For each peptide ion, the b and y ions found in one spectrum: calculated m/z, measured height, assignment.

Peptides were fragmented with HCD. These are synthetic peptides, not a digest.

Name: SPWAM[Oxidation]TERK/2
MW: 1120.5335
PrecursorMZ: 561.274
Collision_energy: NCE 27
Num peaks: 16
147.113 150 y1
185.092 340 b2
303.214 250 y2
371.171 310 b3
376.192 70 y6++
442.208 210 b4
469.232 959 y7++
488.221 190 b8++
517.758 999 y8++
533.304 210 y4
589.244 60 b5
680.340 360 y5
751.377 829 y6
819.334 100 b7
937.456 759 y7
975.435 110 b8

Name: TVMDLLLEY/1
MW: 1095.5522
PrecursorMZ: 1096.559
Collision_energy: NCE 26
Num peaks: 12
201.123 91 b2
311.124 50 y2
332.164 30 b3
424.208 40 y3
447.191 313 b4
537.292 61 y4
560.275 626 b5
650.376 30 y5
673.359 999 b6
786.443 545 b7
896.443 30 y7
915.486 323 b8

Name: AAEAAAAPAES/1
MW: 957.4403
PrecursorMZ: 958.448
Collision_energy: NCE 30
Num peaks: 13
143.081 60 b2
235.092 80 y2
272.124 270 b3
306.130 50 y3
343.161 320 b4
403.182 999 y4
414.198 480 b5
474.219 310 y5
485.235 979 b6
545.257 20 y6
556.273 350 b7
653.325 40 b8
853.405 10 b10

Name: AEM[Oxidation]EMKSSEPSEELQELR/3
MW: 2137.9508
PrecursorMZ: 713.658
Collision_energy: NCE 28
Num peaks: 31
175.119 110 y1
201.087 190 b2
288.203 160 y2
329.698 50 y5++
348.122 60 b3
417.246 180 y3
477.165 90 b4
520.207 30 b9++
545.304 440 y4
550.783 999 y9++
568.734 60 b10++
608.205 90 b5
612.250 30 b11++
658.388 410 y5
676.771 30 b12++
736.300 30 b6
741.292 60 b13++
766.384 60 y13++
787.431 360 y6
823.332 40 b7
831.904 60 y14++
896.425 80 y15++
910.365 60 b8
916.473 260 y7
969.943 180 y16++
1003.505 300 y8
1039.407 440 b9
1100.558 370 y9
1223.492 10 b11
1403.665 20 y12
1481.577 20 b13

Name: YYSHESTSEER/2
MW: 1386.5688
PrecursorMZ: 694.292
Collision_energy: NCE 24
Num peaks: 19
175.119 60 y1
304.162 210 y2
327.134 140 b2
414.166 70 b3
433.204 30 y3
487.712 480 y8++
520.236 50 y4
531.228 999 y9++
551.225 140 b4
612.760 200 y10++
621.284 70 y5
680.267 200 b5
708.316 370 y6
837.358 350 y7
868.347 50 b7
974.417 130 y8
1061.449 310 y9
1084.422 110 b9
1213.464 50 b10

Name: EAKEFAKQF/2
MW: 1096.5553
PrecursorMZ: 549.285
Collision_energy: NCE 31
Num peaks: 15
166.086 616 y1
294.145 682 y2
329.182 283 b3
402.716 333 b7++
449.245 999 y7++
466.745 649 b8++
484.764 682 y8++
493.277 533 y4
605.293 266 b5
640.345 466 y5
676.330 400 b6
769.388 649 y6
804.425 583 b7
897.483 283 y7
932.484 300 b8

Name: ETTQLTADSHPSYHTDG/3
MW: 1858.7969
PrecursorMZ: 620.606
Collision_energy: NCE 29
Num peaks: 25
191.066 30 y2
231.098 120 b2
292.114 110 y3
388.664 60 y7++
429.173 100 y4
457.194 40 y8++
460.204 40 b4
500.710 200 y9++
558.223 150 y10++
573.288 20 b5
592.236 30 y5
593.742 340 y11++
644.265 999 y12++
679.268 40 y6
700.807 859 y13++
745.373 30 b7
764.837 110 y14++
776.321 679 y7
815.361 160 y15++
913.380 40 y8
1000.412 70 y9
1115.439 60 y10
1186.476 80 y11
1287.524 70 y12
1400.608 30 y13

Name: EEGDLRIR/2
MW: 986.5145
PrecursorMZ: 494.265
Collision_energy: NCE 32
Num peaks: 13
175.119 300 y1
259.092 50 b2
279.198 999 y4++
288.203 120 y2
336.711 30 y5++
365.222 320 y6++
429.743 270 y7++
431.141 20 b4
557.388 60 y4
700.326 90 b6
729.437 60 y6
813.410 50 b7
858.479 10 y7

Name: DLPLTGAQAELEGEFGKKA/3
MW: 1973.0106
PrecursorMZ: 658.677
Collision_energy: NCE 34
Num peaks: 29
218.150 300 y2
229.118 330 b2
275.671 50 y5++
326.171 120 b3
346.245 70 y3
368.703 110 y7++
403.266 180 y4
433.224 80 y8++
439.255 20 b4
489.766 100 y9++
540.303 20 b5
550.335 190 y5
554.288 30 y10++
589.806 60 y11++
653.836 60 y12++
679.377 50 y6
689.354 60 y13++
717.865 240 y14++
736.399 450 y7
768.389 999 y15++
824.931 220 y16++
865.441 330 y8
867.457 30 b9
873.457 440 y17++
978.525 180 y9
1107.568 110 y10
1109.584 20 b11
1178.605 140 y11
1306.664 30 y12

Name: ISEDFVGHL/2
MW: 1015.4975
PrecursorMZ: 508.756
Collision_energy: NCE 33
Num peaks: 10
201.123 290 b2
269.161 410 y2
326.182 589 y3
425.251 240 y4
445.193 30 b4
572.319 160 y5
687.346 310 y6
816.389 420 y7
885.410 150 b8
903.421 999 y8

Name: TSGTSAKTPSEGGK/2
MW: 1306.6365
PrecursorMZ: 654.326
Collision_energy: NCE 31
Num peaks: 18
147.113 260 y1
189.087 330 b2
204.134 220 y2
261.156 629 y3
347.156 220 b4
390.198 150 y4
505.225 140 b6
531.775 200 y11++
560.286 999 y12++
574.283 929 y6
603.802 579 y13++
675.331 769 y7
734.368 420 b8
803.426 559 y8
874.463 470 y9
961.495 549 y10
1047.495 180 b11
1119.564 220 y12

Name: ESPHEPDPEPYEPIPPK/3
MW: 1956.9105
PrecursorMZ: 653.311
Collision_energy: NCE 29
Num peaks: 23
147.113 60 y1
171.113 10 y3++
217.082 50 b2
244.166 130 y2
341.218 899 y3
445.188 90 b8++
451.194 50 b4
470.761 689 y8++
509.709 20 b9++
551.355 170 y5
558.236 30 b10++
580.236 260 b5
583.808 60 y10++
677.289 20 b6
680.398 130 y6
704.289 20 b12++
792.316 270 b7
843.461 160 y7
889.369 60 b8
940.514 999 y8
1018.411 210 b9
1069.556 20 y9
1166.609 40 y10